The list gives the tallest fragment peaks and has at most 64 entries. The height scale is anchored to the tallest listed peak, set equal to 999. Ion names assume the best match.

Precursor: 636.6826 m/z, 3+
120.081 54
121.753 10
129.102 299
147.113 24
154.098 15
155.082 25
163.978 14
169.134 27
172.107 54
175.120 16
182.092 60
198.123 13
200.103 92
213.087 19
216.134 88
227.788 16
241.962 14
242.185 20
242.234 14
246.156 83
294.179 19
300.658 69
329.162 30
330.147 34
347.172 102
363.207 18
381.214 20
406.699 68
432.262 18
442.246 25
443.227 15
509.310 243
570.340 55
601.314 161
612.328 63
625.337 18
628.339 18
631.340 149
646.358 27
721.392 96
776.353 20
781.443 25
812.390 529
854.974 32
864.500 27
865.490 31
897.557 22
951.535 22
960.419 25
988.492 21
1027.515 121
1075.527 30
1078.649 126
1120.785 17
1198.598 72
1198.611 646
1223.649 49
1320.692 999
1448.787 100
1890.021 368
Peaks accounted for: y1 +R at 175.120, y2 +A at 246.156, y5^2 +PQE at 300.658, y7 +PD at 812.390, y7^2 at 406.699, y9 +SK at 1027.515, y11 +PV at 1223.649, y11^2 at 612.328, y12 +P at 1320.692, y13 +K at 1448.787, y14^2 +L at 781.443, y15^2 +F at 854.974, b2 +QA at 200.103, b3 +F at 347.172, b2-H2O at 182.092, b3-H2O at 329.162, b3-NH3 at 330.147, b4-H2O at 442.246, b4-NH3 at 443.227, b5-H2O at 570.340, b8-NH3 at 864.500, b8-H2O^2 at 432.262, b9-NH3 at 951.535, b10-H2O at 1078.649, b12-NH3^2 at 646.358, a2 at 172.107, SK-H2O internal at 198.123, PD internal at 213.087, SK internal at 216.134, LK internal at 242.185, PPV internal at 294.179, PPVS internal at 381.214, PPVSK internal at 509.310, Imm-F at 120.081
Candidate: QAFLKPPVSKPDPQEAR
Estimated confidence: 99%
Modifications: none; Elemental formula: C86H138N24O25; Precursor error: -0.3 ppm; Matched intensity: 60%; Bonds covered: 10 of 16; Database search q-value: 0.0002; Protein match: Transcription elongation factor SPT6 (LOC113502227, A0A7E5WFP0); Taxon: Trichoplusia ni; Residues whose order the peaks leave open: Q1-A2, P7-V8, S9-K10, P11-D12, P13-E15

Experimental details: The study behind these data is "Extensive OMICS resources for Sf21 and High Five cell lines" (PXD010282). The study's record names Spodoptera frugiperda and Trichoplusia ni. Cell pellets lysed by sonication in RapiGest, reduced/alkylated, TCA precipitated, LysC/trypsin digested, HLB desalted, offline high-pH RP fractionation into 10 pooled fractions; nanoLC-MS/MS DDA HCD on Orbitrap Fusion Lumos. Recorded for this sample: strain: High Five; material: cells; extract: tryptic peptides, high pH reversed-phase prefractionated; method: MaxQuant Andromeda peak list, HCD FTMS. Protease used: trypsin. The software merged each recognised isotope cluster into one peak at charge 1.